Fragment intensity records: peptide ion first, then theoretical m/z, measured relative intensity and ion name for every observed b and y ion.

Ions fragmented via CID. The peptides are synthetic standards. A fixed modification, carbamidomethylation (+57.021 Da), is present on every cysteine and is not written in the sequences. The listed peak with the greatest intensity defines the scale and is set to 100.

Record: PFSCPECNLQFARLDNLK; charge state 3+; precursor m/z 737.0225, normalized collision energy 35
245.128 5 b2
245.137 5 y4^2+
260.197 1 y2
332.160 4 b3
374.240 5 y3
415.248 1 y7^2+
488.782 1 y8^2+
489.267 1 y4
492.191 5 b4
589.244 1 b5
602.351 1 y5
609.354 1 y10^2+
666.375 1 y11^2+
718.286 1 b6
746.390 4 y12^2+
758.452 1 y6
804.358 1 b13^2+
810.912 2 y13^2+
829.489 1 y7
859.438 77 y14^2+
860.900 9 b14^2+
878.317 1 b7
918.414 7 b15^2+
939.453 23 y15^2+
975.435 7 b16^2+
976.557 4 y8
982.969 100 y16^2+
992.360 1 b8
1031.977 4 b17^2+
1056.504 15 y17^2+
1104.616 1 y9
1105.444 1 b9
1217.700 1 y10
1233.503 1 b10
1331.743 1 y11
1380.571 1 b11
1451.608 1 b12
1491.774 1 y12
1607.709 1 b13
1620.816 1 y13
1717.869 1 y14
1720.793 1 b14
1835.820 1 b15

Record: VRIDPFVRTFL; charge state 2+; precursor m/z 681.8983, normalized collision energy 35
256.177 4 b2
279.170 1 y2
291.174 1 b5^2+
318.197 1 y5^2+
364.708 1 b6^2+
369.261 2 b3
380.218 1 y3
414.242 1 b7^2+
440.258 1 y7^2+
484.288 95 b4
492.293 4 b8^2+
536.319 1 y4
542.817 2 b9^2+
554.313 1 y9^2+
581.341 1 b5
616.351 11 b10^2+
632.364 1 y10^2+
635.388 1 y5
728.409 2 b6
782.456 1 y6
827.477 3 b7
879.509 100 y7
983.578 1 b8
994.536 2 y8
1084.626 1 b9
1107.620 3 y9
1231.695 1 b10

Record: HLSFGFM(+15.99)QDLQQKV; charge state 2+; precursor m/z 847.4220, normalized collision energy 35
246.181 4 y2
251.150 22 b2
338.182 6 b3
374.240 7 y3
418.692 1 b7^2+
482.721 1 b8^2+
485.251 14 b4
502.298 8 y4
503.255 2 y8^2+
540.234 2 b9^2+
542.272 6 b5
596.776 7 b10^2+
605.300 2 y10^2+
615.382 42 y5
660.806 4 b11^2+
678.834 5 y11^2+
689.341 17 b6
722.350 3 y12^2+
724.835 12 b12^2+
730.409 20 y6
778.893 15 y13^2+
788.882 9 b13^2+
836.376 7 b7
858.468 6 y7
964.435 15 b8
1005.503 13 y8
1079.462 53 b9
1152.572 7 y9
1192.546 42 b10
1209.593 27 y10
1320.604 43 b11
1356.662 28 y11
1443.694 100 y12
1448.663 38 b12
1556.778 6 y13
1576.758 1 b13

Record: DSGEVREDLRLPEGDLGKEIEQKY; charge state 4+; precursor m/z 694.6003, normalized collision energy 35
203.066 1 b2
260.088 1 b3
284.142 1 y4^2+
310.176 3 y2
313.171 1 y7^3+
340.684 1 y5^2+
386.523 1 b10^3+
387.175 1 b7^2+
389.130 1 b4
405.206 1 y6^2+
408.215 1 y10^3+
424.218 1 b11^3+
427.222 1 y11^3+
438.235 5 y3
456.569 1 b12^3+
469.253 3 y7^2+
470.237 1 y12^3+
488.199 1 b5
497.764 3 y8^2+
499.583 1 b13^3+
501.230 1 b9^2+
518.590 1 b14^3+
540.282 1 y14^3+
554.306 28 y9^2+
556.932 2 b15^3+
567.277 3 y4
579.281 4 b10^2+
594.627 1 b16^3+
611.819 1 y10^2+
613.634 1 b17^3+
635.823 4 b11^2+
640.330 6 y11^2+
644.300 1 b6
656.332 1 b18^3+
668.353 3 y17^3+
680.361 5 y5
684.349 1 b12^2+
699.347 3 b19^3+
704.851 1 y12^2+
711.367 1 y18^3+
737.041 11 b20^3+
748.871 8 b13^2+
753.378 2 y13^2+
763.401 1 y19^3+
773.342 12 b7
777.381 11 b14^2+
796.424 6 y20^3+
809.404 8 y6
822.742 12 b22^3+
834.895 99 b15^2+
839.438 1 y21^3+
858.445 2 y22^3+
865.440 12 b23^3+
887.456 1 y23^3+
888.369 100 b8
891.437 20 b16^2+
919.948 29 b17^2+
937.499 1 y7
944.512 1 y16^2+
983.995 9 b18^2+
994.520 2 y8
1001.453 1 b9
1048.516 2 b19^2+
1066.547 1 y18^2+
1105.058 5 b20^2+
1107.604 1 y9
1157.555 1 b10
1169.580 1 b21^2+
1222.631 1 y10
1233.609 1 b22^2+
1270.639 1 b11
1279.653 1 y11
1496.734 1 b13
1668.782 1 b15

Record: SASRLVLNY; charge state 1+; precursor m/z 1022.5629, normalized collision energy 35
296.124 1 y2
402.210 14 b4
409.208 1 y3
508.277 1 y4
515.294 5 b5
614.362 13 b6
621.361 2 y5
727.446 21 b7
777.462 8 y6
841.489 100 b8
864.494 9 y7
935.531 2 y8

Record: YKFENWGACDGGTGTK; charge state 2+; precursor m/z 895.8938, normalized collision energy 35
292.166 10 b2
305.182 3 y3
398.169 1 y8^2+
406.230 10 y4
433.687 10 y9^2+
439.234 13 b3
462.198 2 y10^2+
463.251 5 y5
520.273 55 y6
555.238 4 y11^2+
568.277 13 b4
612.259 5 y12^2+
635.299 17 y7
636.261 9 b10^2+
664.772 4 b11^2+
682.320 11 b5
693.283 5 b12^2+
750.315 12 y14^2+
772.317 5 b14^2+
795.330 36 y8
814.362 25 y15^2+
822.841 15 b15^2+
866.367 26 y9
868.399 44 b6
923.389 100 y10
925.420 6 b7
996.457 15 b8
1109.468 55 y11
1156.488 5 b9
1223.511 51 y12
1271.515 46 b10
1328.536 4 b11
1352.554 33 y13
1385.558 3 b12
1486.606 4 b13
1499.622 63 y14
1543.627 2 b14
1627.717 3 y15
1644.675 4 b15

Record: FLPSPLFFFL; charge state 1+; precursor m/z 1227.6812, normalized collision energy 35
358.213 2 b3
426.239 1 y3
445.245 1 b4
542.297 7 b5
573.307 1 y4
655.381 4 b6
686.391 1 y5
783.444 35 y6
802.450 14 b7
870.476 1 y7
949.518 37 b8
967.529 100 y8
1080.613 1 y9
1096.587 33 b9